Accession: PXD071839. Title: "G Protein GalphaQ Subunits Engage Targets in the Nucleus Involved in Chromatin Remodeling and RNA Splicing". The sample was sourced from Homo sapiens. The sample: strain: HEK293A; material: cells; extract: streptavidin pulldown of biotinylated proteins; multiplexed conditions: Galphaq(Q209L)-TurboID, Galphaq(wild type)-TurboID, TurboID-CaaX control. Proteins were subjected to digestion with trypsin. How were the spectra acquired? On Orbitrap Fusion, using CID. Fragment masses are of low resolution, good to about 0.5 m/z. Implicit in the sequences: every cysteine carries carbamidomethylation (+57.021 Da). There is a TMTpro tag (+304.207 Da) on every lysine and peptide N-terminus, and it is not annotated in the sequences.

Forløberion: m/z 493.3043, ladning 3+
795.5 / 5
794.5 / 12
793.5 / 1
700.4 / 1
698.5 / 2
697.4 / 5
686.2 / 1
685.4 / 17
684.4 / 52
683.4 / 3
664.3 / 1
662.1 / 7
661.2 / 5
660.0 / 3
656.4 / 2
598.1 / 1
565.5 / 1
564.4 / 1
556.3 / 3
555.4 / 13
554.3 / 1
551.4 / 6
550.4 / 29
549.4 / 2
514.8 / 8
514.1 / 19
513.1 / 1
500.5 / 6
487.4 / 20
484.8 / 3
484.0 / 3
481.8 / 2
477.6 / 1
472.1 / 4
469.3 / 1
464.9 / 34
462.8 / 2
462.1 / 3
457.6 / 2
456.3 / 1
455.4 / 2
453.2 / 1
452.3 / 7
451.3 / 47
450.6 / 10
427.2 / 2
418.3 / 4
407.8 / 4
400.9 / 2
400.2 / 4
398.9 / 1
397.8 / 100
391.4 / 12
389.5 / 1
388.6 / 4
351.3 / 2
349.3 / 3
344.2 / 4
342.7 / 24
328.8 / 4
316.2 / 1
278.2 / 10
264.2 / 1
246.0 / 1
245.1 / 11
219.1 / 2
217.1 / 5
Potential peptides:
* LHEPFVK (99%)
Modifications: only the fixed ones; Calculated monoisotopic mass: 1476.8950 Da; Taxon: Homo sapiens; Precursor neutral mass: 1476.891 Da; Order not shown by the fragments: none
Assigned peaks: b2 2+ (278.2); b3 2+ (342.7); y3 2+ (349.3); b4 2+ (391.4); y4 2+ (397.8); b1 (418.3); y1 (451.3); y1 M+1 (452.3); b5 2+ (464.9); parent-H2O 3+ (487.4); b6 2+ (514.1); y2 (550.4); y2 M+1 (551.4); b2 (555.4); b2 M+1 (556.3); b3 (684.4); b3 M+1 (685.4); y3 (697.4); y3 M+1 (698.5); y4 (794.5); y4 M+1 (795.5)